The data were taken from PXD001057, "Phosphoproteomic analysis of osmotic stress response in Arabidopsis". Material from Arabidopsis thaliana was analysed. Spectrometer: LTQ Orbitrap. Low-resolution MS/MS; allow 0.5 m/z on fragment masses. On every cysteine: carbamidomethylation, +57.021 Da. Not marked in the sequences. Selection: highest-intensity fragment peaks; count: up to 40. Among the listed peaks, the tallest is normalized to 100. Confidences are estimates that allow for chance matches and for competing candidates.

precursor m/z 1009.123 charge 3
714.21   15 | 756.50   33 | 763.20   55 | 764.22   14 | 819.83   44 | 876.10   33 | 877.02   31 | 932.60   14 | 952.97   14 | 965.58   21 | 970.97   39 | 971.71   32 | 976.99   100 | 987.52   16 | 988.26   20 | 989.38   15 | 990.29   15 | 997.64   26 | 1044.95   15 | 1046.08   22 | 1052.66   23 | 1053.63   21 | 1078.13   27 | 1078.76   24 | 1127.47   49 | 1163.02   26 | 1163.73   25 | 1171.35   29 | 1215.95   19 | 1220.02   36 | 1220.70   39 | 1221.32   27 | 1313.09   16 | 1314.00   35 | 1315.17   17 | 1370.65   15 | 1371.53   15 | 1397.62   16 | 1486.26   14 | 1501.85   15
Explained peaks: 756.50 [y6], 1052.66 [y8], 763.20 [y12^2], 819.83 [y13^2], 876.10 [y14^2], 932.60 [y15^2], 1127.47 [y18^2], 1163.02 [y19^2], 1220.02 [y20^2], 1501.85 [b13], 987.52 [b17^2], 1078.13 [y18-H3PO4^2], 1171.35 [y20-H3PO4^2], 1313.09 [b22^2 or y21^2]
Interpretation: GNDNWDAFQNLLLKDNDS[+79.9663]EPEELLR (prob. 99%)
Explained intensity: 39%
Protein match: COP1-interacting protein 7 (CIP7, O80386)
Position in protein: 460-484
Species: Arabidopsis thaliana